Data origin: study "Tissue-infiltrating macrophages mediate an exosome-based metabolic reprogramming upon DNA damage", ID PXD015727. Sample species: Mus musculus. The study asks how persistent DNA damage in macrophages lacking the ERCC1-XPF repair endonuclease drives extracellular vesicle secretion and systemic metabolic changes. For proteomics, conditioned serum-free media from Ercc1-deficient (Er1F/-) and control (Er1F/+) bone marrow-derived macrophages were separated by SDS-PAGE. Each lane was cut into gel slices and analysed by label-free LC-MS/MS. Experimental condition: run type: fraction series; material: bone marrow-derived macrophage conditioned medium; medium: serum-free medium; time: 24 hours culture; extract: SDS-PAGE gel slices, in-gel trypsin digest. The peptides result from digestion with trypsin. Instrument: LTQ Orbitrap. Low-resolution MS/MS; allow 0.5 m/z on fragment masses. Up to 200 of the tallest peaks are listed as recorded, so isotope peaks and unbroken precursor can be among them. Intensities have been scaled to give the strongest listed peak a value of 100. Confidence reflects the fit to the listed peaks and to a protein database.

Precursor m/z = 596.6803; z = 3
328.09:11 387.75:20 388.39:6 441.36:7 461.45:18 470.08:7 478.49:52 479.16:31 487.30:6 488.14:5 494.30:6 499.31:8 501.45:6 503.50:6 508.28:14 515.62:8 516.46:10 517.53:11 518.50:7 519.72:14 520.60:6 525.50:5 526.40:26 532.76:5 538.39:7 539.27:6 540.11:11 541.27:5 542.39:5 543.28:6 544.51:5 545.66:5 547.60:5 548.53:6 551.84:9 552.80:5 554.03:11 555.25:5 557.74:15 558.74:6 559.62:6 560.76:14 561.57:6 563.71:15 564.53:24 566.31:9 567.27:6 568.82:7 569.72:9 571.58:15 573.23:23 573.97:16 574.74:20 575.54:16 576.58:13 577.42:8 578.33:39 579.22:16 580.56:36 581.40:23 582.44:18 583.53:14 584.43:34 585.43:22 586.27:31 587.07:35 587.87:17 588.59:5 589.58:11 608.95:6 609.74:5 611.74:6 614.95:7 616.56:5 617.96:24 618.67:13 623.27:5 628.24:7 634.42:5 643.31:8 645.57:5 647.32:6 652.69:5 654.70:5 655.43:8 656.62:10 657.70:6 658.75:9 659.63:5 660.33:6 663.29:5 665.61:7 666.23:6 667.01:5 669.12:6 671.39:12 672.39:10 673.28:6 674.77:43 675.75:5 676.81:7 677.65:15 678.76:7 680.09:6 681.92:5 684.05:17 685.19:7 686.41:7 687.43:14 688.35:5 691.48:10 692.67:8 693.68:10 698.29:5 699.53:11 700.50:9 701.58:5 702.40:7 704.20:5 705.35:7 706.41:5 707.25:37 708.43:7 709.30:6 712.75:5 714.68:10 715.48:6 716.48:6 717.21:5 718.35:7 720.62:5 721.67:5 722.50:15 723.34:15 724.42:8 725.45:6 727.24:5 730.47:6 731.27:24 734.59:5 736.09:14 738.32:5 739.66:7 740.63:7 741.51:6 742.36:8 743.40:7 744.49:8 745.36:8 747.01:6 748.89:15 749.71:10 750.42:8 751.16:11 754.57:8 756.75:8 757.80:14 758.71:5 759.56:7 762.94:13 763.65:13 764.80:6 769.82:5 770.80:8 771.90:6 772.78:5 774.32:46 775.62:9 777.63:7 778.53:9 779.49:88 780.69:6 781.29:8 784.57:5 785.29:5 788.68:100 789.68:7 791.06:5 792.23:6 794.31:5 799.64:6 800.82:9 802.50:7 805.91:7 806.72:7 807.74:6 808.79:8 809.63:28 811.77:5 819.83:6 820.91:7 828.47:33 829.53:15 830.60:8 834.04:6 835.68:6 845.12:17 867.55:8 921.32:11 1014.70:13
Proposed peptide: VLDILGKKFPVTENSK
P(correct): 0.99
Not ruled out: nothing close
Modifications: none
Elemental formula: C82H138N20O24
Mass error: -0.1 ppm
Intensity explained: 18%
Source protein: Nicotinamide phosphoribosyltransferase (Nampt, Q99KQ4)
Protein positions: 324-339
Species: Mus musculus
Residues the ladder does not order: P10-V11, E13-K16
Peak annotations: y(5) (578.33) | y(7) (774.32) | y(8) (921.32) | y(8)++ (461.45) | y(10)++ (589.58) | y(11)++ (617.96) | y(12)++ (674.77) | y(13)++ (731.27) | y(14)++ (788.68) | y(15)++ (845.12) | b(3) (328.09) | b(4) (441.36) | b(8) (867.55) | b(9) (1014.70) | b(12)++ (656.62) | y(5) isotope (579.22)